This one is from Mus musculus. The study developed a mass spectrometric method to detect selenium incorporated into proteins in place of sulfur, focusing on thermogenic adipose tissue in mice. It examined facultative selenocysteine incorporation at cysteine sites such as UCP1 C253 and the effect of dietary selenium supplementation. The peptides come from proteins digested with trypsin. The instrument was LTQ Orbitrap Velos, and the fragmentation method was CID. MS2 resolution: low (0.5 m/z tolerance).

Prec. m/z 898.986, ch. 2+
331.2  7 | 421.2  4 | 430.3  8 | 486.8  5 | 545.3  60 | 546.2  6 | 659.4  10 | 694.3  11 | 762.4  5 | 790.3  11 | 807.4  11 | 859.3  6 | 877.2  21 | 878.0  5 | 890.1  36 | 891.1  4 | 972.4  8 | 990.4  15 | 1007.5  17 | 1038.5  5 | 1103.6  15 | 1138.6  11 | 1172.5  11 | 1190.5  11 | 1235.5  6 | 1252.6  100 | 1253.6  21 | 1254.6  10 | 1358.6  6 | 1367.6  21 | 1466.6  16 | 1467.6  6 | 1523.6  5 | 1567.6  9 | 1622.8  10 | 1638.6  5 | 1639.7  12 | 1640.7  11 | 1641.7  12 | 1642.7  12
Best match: (tmt)-TVDNMSIISWFVR
Conf.: 0.99
Formula: C79[13C]4H130N19[15N]O22S
Monoisotopic mass: 1795.9494 Da
Bond coverage: 11 of 12
Source protein: 1-acyl-sn-glycerol-3-phosphate acyltransferase beta (Agpat2, Q8K3K7)
Residues: 56-68
Stretches of unproven order: S6-I7
Fragment annotation: 331.2 (b1) | 421.2 (y3) | 430.3 (b2) | 545.3 (b3) | 546.2 (b3 isotope) | 659.4 (b4) | 694.3 (y5) | 762.4 (a5) | 790.3 (b5) | 807.4 (y6) | 859.3 (b6-H2O) | 890.1 (p-H2O^2+) | 972.4 (b7-H2O) | 990.4 (b7) | 1007.5 (y8) | 1103.6 (b8) | 1138.6 (y9) | 1172.5 (b9-H2O) | 1190.5 (b9) | 1235.5 (y10-NH3) | 1252.6 (y10) | 1253.6 (y10 isotope) | 1358.6 (b10-H2O) | 1367.6 (y11) | 1466.6 (y12) | 1467.6 (y12 isotope) | 1523.6 (b11) | 1622.8 (b12)